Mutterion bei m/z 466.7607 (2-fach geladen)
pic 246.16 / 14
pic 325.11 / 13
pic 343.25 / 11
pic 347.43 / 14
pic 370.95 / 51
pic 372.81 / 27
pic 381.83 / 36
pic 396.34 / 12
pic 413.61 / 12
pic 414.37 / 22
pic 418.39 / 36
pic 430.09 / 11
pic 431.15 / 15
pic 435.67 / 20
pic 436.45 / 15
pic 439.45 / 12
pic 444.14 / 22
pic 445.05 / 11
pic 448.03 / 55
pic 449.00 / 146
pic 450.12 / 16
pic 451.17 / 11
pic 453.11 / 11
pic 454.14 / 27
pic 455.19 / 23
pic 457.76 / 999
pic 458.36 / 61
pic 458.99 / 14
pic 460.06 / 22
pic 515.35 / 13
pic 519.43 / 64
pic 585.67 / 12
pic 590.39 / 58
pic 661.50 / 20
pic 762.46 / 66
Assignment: VATAATATAR (99%)
Matched intensity: 66%; Cleavages seen: 5 of 9; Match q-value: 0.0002; Neutral mass: 931.507 Da; Stretches of unproven order: V1-A2, A7-R10
Peak assignments: 381.83 -> y8++, 414.37 -> b5, 418.39 -> y4, 457.76 -> p-H2O++, 519.43 -> y5, 590.39 -> y6, 661.50 -> y7, 762.46 -> y8

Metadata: Species listed for the study: Bathymodiolus thermophilus and Bathymodiolus azoricus. Sample details: material: gill tissue. Protein cleavage by trypsin. Fragment m/z values are accurate only to about 0.5.